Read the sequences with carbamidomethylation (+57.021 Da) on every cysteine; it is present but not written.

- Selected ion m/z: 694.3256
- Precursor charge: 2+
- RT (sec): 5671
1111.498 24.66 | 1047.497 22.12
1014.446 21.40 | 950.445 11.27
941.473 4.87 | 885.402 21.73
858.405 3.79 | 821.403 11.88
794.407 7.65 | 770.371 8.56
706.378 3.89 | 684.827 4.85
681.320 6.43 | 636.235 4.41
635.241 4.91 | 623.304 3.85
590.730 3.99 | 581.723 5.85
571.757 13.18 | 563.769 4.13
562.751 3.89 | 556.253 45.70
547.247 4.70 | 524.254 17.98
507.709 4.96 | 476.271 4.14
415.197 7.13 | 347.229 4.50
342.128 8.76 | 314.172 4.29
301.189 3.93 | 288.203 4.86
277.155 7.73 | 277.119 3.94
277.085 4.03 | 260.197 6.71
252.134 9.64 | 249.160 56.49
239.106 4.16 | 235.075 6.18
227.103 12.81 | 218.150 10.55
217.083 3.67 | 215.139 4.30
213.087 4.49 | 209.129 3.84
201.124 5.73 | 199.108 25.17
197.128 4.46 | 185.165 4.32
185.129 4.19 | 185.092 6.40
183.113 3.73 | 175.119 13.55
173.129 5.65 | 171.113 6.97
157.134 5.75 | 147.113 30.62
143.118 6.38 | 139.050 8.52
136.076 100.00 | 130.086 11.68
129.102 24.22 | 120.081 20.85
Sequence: YLPEDFM(ox)ESLK
Reliability: 0.99
Theoretical neutral mass: 1386.6377 Da; Precursor mass error: -0.8 ppm; Cleavages seen: 9 of 10; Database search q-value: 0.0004; Protein match: Protein-tyrosine kinase 2-beta (PTK2B, Q14289); Position in protein: 135-145; Taxon: Homo sapiens; Residues the ladder does not order: Y1-L2
Identified fragments: 120.081 imm. F, 129.102 y(1)-H2O, 130.086 y(1)-NH3, 136.076 imm. Y, 147.113 y(1), 173.129 internal-SL-CO, 183.113 internal-SL-H2O, 199.108 internal-PE-CO, 201.124 internal-SL, 217.083 internal-ES, 227.103 internal-PE, 249.160 a(2), 260.197 y(2), 277.085 internal-M(ox)E, 277.155 b(2), 342.128 internal-PED, 347.229 y(3), 476.271 y(4), 524.254 y(9)-CH4SO 2+, 547.247 y(9)-H2O 2+, 556.253 y(9) 2+, 623.304 y(5), 636.235 internal-PEDFM(ox), 706.378 y(6)-CH4SO, 770.371 y(6), 821.403 y(7)-CH4SO, 885.402 y(7), 950.445 y(8)-CH4SO, 1014.446 y(8), 1047.497 y(9)-CH4SO, 1111.498 y(9)

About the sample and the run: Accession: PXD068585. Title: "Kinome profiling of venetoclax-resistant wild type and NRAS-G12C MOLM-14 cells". The sample derives from Homo sapiens. Sample conditions: strain: MOLM-14; material: cells; genotype: NRAS G12C; extract: multiplexed kinase inhibitor bead enrichment. Enzyme used for proteolysis: trypsin. Which instrument and fragmentation? Q Exactive HF and HCD.